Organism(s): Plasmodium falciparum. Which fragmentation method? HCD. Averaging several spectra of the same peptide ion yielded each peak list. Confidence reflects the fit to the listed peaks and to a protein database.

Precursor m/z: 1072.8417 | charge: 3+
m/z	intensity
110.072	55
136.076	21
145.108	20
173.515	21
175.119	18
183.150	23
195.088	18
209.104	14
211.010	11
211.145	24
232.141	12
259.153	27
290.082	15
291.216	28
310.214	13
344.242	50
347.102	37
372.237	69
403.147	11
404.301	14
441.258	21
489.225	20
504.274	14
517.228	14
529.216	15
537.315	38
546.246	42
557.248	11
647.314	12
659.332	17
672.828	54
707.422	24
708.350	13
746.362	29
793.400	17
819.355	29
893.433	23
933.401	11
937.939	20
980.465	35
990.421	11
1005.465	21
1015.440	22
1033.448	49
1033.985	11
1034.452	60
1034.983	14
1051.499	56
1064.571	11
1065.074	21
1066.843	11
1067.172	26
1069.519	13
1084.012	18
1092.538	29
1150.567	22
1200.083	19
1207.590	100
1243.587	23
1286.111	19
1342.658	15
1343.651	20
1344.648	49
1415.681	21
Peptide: (itraq4)-GGIC(cam)NGDGGTPLVC(cam)EGLAHGVASFSLGPC(cam)GR
ID confidence: confident
Not ruled out: none
PTMs: an iTRAQ 4-plex tag on the N-terminus, carbamidomethylation on C4, carbamidomethylation on C14 and carbamidomethylation on C29
Formula: C131[13C]3H214N41[15N]O44S3
Monoisotopic mass: 3215.5032 Da
Explained intensity: 77%
Backbone bonds with an ion: 21 of 30
Residues whose order the peaks leave open: G1-G2, C4-N5, G6-D7, G8-T10, P11-L12, C14-E15, G16-L17, P28-C29
Ion assignments: 175.12 y1+, 232.14 y2+, 489.23 y4+, 546.25 y5+, 659.33 y6+, 746.36 y7+, 893.43 y8+, 980.47 y9+, 1051.50 y10+, 1150.57 y11+, 1207.59 y12+, 1344.65 y13+, 672.83 y13++, 1415.68 y14+, 708.35 y14++, 793.40 y16++, 937.94 y18++, 1092.54 y21++, 1200.08 y24++, 1286.11 y26++, 259.15 b2+, 372.24 b3+, 1033.45 b10+, 1243.59 b12+, 1342.66 b13+, 1005.47 b19++, 1033.99 b20++, 529.22 y5-NH3+, 1015.44 b10-H2O+, 344.24 a3+, 1066.84 precursor-H2O+++, 1067.17 precursor-NH3+++, 183.15 int. PL-CO, 195.09 int. HG, 209.10 int. AH, 211.15 int. PL, 290.08 int. C(cam)E, 310.21 int. PLV, 347.10 int. C(cam)EG, 110.07 immonium H, 145.11 tag ion, 1034.45 b10+ isotope, 1343.65 b13+ isotope